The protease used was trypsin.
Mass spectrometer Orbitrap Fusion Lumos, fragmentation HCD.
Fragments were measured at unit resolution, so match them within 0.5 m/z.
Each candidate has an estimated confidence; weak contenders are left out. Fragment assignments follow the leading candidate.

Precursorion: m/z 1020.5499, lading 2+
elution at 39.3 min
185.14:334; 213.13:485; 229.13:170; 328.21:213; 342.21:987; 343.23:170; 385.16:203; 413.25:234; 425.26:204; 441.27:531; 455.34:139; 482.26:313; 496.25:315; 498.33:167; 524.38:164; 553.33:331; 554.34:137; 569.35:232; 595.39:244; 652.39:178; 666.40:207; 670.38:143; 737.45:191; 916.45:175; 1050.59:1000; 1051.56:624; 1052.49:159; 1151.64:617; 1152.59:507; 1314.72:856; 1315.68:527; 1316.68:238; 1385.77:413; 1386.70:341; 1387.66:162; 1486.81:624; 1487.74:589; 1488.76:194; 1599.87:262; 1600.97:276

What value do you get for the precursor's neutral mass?
Neutral mass: 2039.085 Da; formula: (m/z − 1.00728) × 2.

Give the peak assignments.
| m/z | ion |
|---|---|
| 482.26 | y4 |
| 553.33 | y5 |
| 666.40 | y6 |
| 737.45 | y7 |
| 1050.59 | y10 |
| 1151.64 | y11 |
| 1314.72 | y12 |
| 1385.77 | y13 |
| 1486.81 | y14 |
| 1599.87 | y15 |
| 213.13 | b2 |
| 342.21 | b3 |
| 441.27 | b4 |
| 554.34 | b5 |
| 185.14 | a2 |
| 413.25 | a4 |
| 1051.56 | y10 isotope |
| 1152.59 | y11 isotope |
| 1315.68 | y12 isotope |
| 1386.70 | y13 isotope |
| 1600.97 | y15 isotope |

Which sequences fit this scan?
LVEVLTAYTPSEALATYAK
Est. probability: 0.99

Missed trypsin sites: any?
The peptide contains none.

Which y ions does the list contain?
y4, y5, y6, y7, y10, y11, y12, y13, y14 and y15.